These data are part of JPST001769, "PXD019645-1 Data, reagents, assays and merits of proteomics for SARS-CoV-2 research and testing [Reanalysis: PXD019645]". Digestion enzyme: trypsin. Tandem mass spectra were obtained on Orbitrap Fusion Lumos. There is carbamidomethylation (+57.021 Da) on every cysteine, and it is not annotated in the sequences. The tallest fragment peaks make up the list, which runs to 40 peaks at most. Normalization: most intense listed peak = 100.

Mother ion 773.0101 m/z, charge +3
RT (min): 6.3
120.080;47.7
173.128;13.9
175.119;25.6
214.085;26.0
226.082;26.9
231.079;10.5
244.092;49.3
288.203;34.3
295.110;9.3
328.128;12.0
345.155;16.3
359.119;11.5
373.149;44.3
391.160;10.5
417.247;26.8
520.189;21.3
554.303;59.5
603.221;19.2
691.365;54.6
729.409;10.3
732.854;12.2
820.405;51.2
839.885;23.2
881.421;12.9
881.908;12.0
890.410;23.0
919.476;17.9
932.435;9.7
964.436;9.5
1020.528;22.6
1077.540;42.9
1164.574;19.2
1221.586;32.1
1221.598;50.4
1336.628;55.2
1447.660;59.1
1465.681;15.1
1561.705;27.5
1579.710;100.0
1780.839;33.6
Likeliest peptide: ENFM[Oxidation]TVDQDGSGTVEHHELR
Posterior probability: 0.99
Modified residues: oxidation on M4
Formula: C95H145N29O37S
Precursor error: +0.3 ppm
Share of listed intensity explained: 82%
Bonds covered: 18 of 19
Neutral mass: 2316.008 Da
Residues whose order the peaks leave open: E1-N2
Fragment assignments:
1579.71	y14
554.30	y4
1447.66	y13-NH3
1336.63	y12
691.37	y5
820.41	y6
1221.60	y11
244.09	b2
120.08	imm F
373.15	b3-H2O
1077.54	y9
288.20	y2
1561.71	y14-H2O
226.08	b2-H2O
417.25	y3
175.12	y1
839.89	y15^2+
890.41	y16^2+
1020.53	y8
520.19	b4-H2O
1164.57	y10
919.48	y7
881.42	y16-H2O^2+
732.85	y13^2+
881.91	y16-NH3^2+
359.12	DQD internal
391.16	b3
295.11	FM[Oxidation] internal